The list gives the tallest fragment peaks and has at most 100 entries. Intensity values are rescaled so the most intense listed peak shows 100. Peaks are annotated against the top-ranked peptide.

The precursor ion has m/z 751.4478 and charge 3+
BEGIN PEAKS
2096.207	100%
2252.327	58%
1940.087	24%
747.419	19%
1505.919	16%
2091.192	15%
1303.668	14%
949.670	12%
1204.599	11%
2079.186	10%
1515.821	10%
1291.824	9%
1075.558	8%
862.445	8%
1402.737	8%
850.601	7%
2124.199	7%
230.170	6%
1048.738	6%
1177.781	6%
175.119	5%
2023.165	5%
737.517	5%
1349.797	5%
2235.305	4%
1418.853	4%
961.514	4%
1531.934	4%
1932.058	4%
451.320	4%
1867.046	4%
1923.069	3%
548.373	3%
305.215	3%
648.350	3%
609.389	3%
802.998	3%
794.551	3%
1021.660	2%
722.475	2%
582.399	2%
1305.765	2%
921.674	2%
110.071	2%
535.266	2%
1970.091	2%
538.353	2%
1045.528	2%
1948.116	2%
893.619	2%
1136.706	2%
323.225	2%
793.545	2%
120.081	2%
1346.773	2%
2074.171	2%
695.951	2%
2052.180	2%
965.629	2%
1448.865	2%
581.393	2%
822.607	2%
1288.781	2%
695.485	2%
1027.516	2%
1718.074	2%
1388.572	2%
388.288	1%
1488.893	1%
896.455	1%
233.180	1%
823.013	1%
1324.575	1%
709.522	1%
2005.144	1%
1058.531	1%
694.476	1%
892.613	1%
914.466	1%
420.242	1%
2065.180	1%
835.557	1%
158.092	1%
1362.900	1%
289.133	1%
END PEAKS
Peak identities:
* 175.119 = y1 +R
* 535.266 = y4 +TQM
* 648.350 = y5 +L
* 747.419 = y6 +V
* 862.445 = y7 +D
* 961.514 = y8 +V
* 1075.558 = y9 +N
* 1204.599 = y10 +E
* 1303.668 = y11 +V
* 1402.737 = y12 +V
* 1515.821 = y13 +L
* 737.517 = b1 +[TMTpro]-K[TMTpro]
* 850.601 = b2 +L
* 949.670 = b3 +V
* 1048.738 = b4 +V
* 1177.781 = b5 +E
* 1291.824 = b6 +N
* 695.951 = b7^2+ +V
* 1505.919 = b8 +D
* 802.998 = b9^2+ +V
* 1718.074 = b10 +L
* 158.092 = y1-17
* 289.133 = y2-17
* 1058.531 = y9-17
* 1488.893 = b8-17
* 709.522 = a1
* 822.607 = a2
* 921.674 = a3
* 2252.327 = parent
* 305.215 = tag ion
Suggested sequence: [TMTpro]-K[TMTpro]LVVENVDVLTQMR [very strong]
Theoretical neutral mass: 2251.3219 Da
Precursor mass error: -0.2 ppm
Explained intensity: 46%
Cleavages seen: 11 of 13
Source protein: Nck-associated protein 1 (Nckap1, P55161)
Position in protein: 868-881

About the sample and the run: Organism of origin: Rattus norvegicus. The sample: material: hippocampus; time: young adult (8 weeks old at start); tmt mix: ethanol gavage and water gavage rats; fraction: 12. The proteins were cleaved with trypsin. What were the spectra measured on? Q Exactive HF.